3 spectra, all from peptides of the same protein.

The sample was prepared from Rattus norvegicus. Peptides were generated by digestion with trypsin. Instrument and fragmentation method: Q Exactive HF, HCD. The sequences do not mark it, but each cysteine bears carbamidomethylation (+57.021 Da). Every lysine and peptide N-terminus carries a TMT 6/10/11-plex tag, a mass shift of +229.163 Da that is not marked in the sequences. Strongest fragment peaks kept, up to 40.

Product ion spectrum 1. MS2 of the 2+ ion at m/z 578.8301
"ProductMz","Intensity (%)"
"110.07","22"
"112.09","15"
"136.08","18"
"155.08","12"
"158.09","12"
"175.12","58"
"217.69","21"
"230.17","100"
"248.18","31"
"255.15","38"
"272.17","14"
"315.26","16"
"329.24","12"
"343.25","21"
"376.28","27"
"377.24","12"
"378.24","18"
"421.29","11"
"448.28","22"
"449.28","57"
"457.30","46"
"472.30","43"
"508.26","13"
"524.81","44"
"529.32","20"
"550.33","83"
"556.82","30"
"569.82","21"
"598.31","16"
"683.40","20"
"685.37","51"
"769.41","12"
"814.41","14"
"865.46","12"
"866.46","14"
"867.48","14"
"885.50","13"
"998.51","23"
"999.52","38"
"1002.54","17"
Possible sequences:
  IEPGASTPR (fairly confident)
Assignments:
112.09: imm R-NH3
158.09: y(1)-NH3+
175.12: y(1)+
230.17: tag ion
255.15: y(2)-NH3+
272.17: y(2)+
315.26: a(1)+
343.25: b(1)+
472.30: b(2)+
569.82: p-H2O++
685.37: y(7)+
814.41: y(8)+
867.48: b(7)-H2O+
885.50: b(7)+

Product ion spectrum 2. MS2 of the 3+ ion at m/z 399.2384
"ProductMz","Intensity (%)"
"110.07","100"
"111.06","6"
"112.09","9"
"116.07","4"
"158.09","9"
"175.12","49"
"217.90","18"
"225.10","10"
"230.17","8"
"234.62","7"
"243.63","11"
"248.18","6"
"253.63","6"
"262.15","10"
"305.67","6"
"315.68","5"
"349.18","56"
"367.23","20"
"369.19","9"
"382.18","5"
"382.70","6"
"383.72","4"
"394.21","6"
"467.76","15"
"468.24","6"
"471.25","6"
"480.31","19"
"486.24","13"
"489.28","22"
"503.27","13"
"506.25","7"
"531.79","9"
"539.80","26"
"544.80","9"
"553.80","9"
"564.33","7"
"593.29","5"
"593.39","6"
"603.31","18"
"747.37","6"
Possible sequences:
  HLIPHGHR (confident)
Assignments:
110.07: imm H
112.09: imm R-NH3
158.09: y(1)-NH3+
175.12: y(1)+
230.17: tag ion
253.63: y(4)++
367.23: b(1)+
369.19: y(3)+
480.31: b(2)+
506.25: y(4)+
593.39: b(3)+
603.31: y(5)+

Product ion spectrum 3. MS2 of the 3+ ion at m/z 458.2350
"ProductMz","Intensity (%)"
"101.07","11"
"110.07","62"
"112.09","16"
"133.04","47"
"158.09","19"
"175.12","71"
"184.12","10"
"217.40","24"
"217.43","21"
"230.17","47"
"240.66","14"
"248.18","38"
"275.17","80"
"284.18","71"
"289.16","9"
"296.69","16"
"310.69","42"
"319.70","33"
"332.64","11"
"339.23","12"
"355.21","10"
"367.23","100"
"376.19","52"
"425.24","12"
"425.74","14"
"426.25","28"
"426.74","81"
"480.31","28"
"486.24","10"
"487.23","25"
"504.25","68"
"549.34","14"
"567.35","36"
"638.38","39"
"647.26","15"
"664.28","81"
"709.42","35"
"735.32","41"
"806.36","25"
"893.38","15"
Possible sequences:
  HLSAACQSNR (fairly confident)
Assignments:
101.07: imm Q
110.07: imm H
112.09: imm R-NH3
133.04: imm C(cam)
158.09: y(1)-NH3+
175.12: y(1)+
184.12: b(1)++
230.17: tag ion
240.66: b(2)++
275.17: b(3)-H2O++
284.18: b(3)++
289.16: y(2)+
310.69: b(4)-H2O++
319.70: b(4)++
332.64: y(5)++
339.23: a(1)+
355.21: b(5)++
367.23: b(1)+
376.19: y(3)+
480.31: b(2)+
486.24: y(4)-H2O+
487.23: y(4)-NH3+
504.25: y(4)+
549.34: b(3)-H2O+
567.35: b(3)+
638.38: b(4)+
647.26: y(5)-NH3+
664.28: y(5)+
709.42: b(5)+
735.32: y(6)+
806.36: y(7)+
893.38: y(8)+

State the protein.
Ral GEF with PH domain and SH3 binding motif 2 (Ralgps2, A0A0G2JTI5).

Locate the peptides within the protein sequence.
IEPGASTPR (284-292), HLIPHGHR (332-339), HLSAACQSNR (563-572).

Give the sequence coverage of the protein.
4% (27 of 605 residues).